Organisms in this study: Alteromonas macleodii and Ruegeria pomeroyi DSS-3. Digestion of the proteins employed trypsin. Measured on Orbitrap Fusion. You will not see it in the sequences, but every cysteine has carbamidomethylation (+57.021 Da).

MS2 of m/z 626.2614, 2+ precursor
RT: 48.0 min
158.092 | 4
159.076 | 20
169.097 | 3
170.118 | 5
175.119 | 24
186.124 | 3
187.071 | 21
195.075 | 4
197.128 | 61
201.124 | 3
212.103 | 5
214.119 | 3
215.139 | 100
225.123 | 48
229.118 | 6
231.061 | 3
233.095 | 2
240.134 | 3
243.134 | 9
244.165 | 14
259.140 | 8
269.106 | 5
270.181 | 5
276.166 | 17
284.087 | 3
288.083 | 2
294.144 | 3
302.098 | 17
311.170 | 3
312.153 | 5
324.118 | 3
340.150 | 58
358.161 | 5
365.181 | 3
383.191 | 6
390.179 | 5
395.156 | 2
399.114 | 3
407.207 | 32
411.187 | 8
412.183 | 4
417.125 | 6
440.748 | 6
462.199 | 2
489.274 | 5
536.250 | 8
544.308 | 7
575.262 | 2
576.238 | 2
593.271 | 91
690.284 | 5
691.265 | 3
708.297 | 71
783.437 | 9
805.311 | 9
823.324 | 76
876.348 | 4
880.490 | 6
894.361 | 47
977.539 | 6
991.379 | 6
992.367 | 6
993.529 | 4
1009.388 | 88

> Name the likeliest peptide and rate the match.
ELDADDGEMTR
Match confidence: very strong

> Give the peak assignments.
215.139 a2, 593.271 y5, 1009.388 y9, 823.324 y7, 708.297 y6, 340.150 b3-H2O, 225.123 b2-H2O, 894.361 y8, 407.207 y3, 175.119 y1, 187.071 internal-DA, 159.076 internal-DA-CO, 302.098 internal-DAD, 276.166 y2, 243.134 b2, 805.311 y7-H2O, 259.140 y2-NH3, 536.250 y4, 411.187 b4-H2O, 417.125 internal-DADD, 229.118 internal-LD, 991.379 y9-H2O, 992.367 y9-NH3, 358.161 b3, 390.179 y3-NH3, 690.284 y6-H2O, 876.348 y8-H2O, 158.092 y1-NH3, 691.265 y6-NH3, 201.124 internal-LD-CO, 231.061 internal-DD, 288.083 internal-DDG, 575.262 y5-H2O, 233.095 internal-MT

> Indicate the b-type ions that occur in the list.
b2 and b3.